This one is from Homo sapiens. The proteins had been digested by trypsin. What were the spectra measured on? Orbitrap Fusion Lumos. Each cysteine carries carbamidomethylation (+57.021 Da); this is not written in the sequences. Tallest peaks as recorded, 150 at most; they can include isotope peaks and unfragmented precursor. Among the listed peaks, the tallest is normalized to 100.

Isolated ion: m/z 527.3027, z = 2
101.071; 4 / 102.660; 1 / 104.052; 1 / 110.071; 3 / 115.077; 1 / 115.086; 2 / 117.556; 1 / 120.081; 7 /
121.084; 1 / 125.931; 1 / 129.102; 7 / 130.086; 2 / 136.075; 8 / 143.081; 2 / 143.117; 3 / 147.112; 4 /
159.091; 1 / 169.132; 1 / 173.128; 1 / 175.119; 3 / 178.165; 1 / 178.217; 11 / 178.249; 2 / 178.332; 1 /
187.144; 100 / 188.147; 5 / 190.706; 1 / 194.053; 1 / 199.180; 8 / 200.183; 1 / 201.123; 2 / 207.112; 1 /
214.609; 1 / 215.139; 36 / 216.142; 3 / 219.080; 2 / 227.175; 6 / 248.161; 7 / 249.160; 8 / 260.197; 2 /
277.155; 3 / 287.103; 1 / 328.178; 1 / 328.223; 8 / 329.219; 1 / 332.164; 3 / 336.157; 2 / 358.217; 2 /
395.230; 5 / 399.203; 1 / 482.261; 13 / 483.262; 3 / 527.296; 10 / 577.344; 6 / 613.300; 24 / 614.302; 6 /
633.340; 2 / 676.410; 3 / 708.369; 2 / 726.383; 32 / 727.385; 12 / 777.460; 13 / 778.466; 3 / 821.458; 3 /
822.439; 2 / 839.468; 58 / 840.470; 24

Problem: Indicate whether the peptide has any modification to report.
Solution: None to report.

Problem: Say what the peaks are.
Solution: 104.052 [immonium M], 120.081 [immonium F], 121.084 [immonium F isotope], 129.102 [y1-H2O+], 130.086 [y1-NH3+], 147.112 [y1+], 187.144 [a2+], 188.147 [a2+ isotope], 199.180 [internal LL-CO], 200.183 [internal LL-CO isotope], 215.139 [b2+], 216.142 [b2+ isotope], 219.080 [internal MS], 227.175 [internal LL], 248.161 [y2+], 328.223 [b3+], 332.164 [internal LMS], 336.157 [internal SFT], 358.217 [internal LLM], 395.230 [y3+], 482.261 [y4+], 483.262 [y4+ isotope], 613.300 [y5+], 614.302 [y5+ isotope], 708.369 [y6-H2O+], 726.383 [y6+], 727.385 [y6+ isotope], 821.458 [y7-H2O+], 822.439 [y7-NH3+], 839.468 [y7+], 840.470 [y7+ isotope]

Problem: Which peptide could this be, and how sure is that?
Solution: TLLLMSFTK (confidence 0.99)

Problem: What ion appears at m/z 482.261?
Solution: m/z: 482.261 | Ion: y4+ | Description: the last 4 residues (SFTK), charge 1+

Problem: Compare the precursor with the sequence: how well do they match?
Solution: By calculation the m/z is 527.3043, which means an error of -3.0 ppm.